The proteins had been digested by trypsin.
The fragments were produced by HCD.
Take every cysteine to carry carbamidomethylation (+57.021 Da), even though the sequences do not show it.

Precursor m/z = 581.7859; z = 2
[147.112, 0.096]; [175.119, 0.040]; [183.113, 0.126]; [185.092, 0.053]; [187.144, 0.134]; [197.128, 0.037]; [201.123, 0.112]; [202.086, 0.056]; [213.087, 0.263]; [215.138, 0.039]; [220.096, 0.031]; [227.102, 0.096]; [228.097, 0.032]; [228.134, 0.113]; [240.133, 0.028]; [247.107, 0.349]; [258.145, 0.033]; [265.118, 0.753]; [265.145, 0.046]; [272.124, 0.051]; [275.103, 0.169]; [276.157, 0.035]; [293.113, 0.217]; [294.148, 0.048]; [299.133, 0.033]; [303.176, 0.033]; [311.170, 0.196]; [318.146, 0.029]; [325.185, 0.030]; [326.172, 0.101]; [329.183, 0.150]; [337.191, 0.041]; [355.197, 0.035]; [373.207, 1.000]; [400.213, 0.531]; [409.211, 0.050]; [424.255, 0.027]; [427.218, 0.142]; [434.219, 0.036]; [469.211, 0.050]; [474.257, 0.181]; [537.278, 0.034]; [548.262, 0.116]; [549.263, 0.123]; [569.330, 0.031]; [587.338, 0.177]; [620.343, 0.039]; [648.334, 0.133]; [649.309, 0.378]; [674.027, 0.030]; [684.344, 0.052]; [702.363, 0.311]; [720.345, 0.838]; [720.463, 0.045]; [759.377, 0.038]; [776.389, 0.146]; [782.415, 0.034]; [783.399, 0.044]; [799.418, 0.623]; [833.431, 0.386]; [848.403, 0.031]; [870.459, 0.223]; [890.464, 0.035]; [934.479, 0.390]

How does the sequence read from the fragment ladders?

Precursor at m/z 581.7859 and 2+, hence neutral mass 1161.557 Da.

Reading the y ions from the C-terminus, with water plus a proton (19.018) as the start:
y1 147.112: +128.094 = K
y2 276.157: +129.045 = E
y3 373.207: +97.050 = P
y4 474.257: +101.050 = T
y5 587.338: +113.081 = L/I
y6 702.363: +115.025 = D
y7 799.418: +97.055 = P
y8 870.459: +71.041 = A
Gap from the last y ion to MH+: 292.11 = a gap consistent with E + Y

These singly charged ions give only part of the sequence: <gap 292.11>APDLTPEK. L is written for L/I.

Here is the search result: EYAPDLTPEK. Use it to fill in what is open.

292.11: EY, 292.106 by calculation
The whole peptide comes to 1161.555 Da, against 1161.557 measured.

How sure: 0.99
Interpreted peaks:
m/z 373.207: y3
m/z 265.118: a2
m/z 799.418: y7
m/z 400.213: y7(2+)
m/z 702.363: y6
m/z 213.087: PD internal
m/z 870.459: y8
m/z 293.113: b2
m/z 474.257: y4
m/z 587.338: y5
m/z 275.103: b2-18
m/z 427.218: y8-17(2+)
m/z 187.144: LT-28 internal
m/z 326.172: PDL internal
m/z 227.102: PE internal
m/z 147.112: y1
m/z 185.092: PD-28 internal
m/z 215.138: LT internal
m/z 197.128: LT-18 internal
m/z 355.197: y3-18
m/z 276.157: y2
m/z 258.145: y2-18
m/z 569.330: y5-18